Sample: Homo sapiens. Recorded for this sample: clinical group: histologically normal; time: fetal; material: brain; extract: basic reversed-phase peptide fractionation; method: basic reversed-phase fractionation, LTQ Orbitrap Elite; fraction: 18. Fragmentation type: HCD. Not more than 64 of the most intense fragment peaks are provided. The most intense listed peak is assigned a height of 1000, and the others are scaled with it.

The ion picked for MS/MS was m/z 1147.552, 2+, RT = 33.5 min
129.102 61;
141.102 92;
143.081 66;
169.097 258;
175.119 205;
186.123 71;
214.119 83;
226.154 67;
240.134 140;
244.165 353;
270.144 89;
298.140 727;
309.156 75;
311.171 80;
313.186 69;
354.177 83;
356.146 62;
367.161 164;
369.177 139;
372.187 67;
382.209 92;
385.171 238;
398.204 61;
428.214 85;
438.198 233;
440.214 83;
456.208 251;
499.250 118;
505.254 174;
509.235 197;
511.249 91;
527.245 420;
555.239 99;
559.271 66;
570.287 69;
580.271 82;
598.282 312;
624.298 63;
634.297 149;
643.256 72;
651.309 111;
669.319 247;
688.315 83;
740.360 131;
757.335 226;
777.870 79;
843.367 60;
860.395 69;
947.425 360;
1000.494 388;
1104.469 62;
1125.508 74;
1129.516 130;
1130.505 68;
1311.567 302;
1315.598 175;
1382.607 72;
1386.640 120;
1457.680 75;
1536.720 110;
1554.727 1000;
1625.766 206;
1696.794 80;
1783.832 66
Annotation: 129.102 y1-18, 141.102 internal AP-28, 143.081 b2, 169.097 internal AP, 186.123 a3, 214.119 b3, 226.154 y2-18, 240.134 internal AAP, 244.165 y2, 298.140 internal PAE, 311.171 b4, 313.186 internal PSK, 356.146 internal EEP, 369.177 internal APAE, 382.209 b5, 385.171 internal PAES, 456.208 internal PAESA, 511.249 b6, 527.245 internal PAESAA, 555.239 internal PAAGEE, 559.271 y5, 570.287 a7, 580.271 b7-18, 598.282 b7, 651.309 b8-18, 669.319 b8, 688.315 y6, 740.360 b9, 777.870 y15(2+), 1000.494 y9, 1315.598 y12, 1386.640 y13, 1457.680 y14, 1536.720 y15-18, 1554.727 y15, 1625.766 y16, 1696.794 y17, 1783.832 y18
Best candidate: AAAPAESAAPAAGEEPSKEEGEPK
Confidence in the match: 99%
Alternative assignments: none
Mods: none
Molecular formula: C96H152N26O39
Matched intensity: 67%
Order not fixed by the main ion series: G13-E15, P16-K18, E20-E22, P23-K24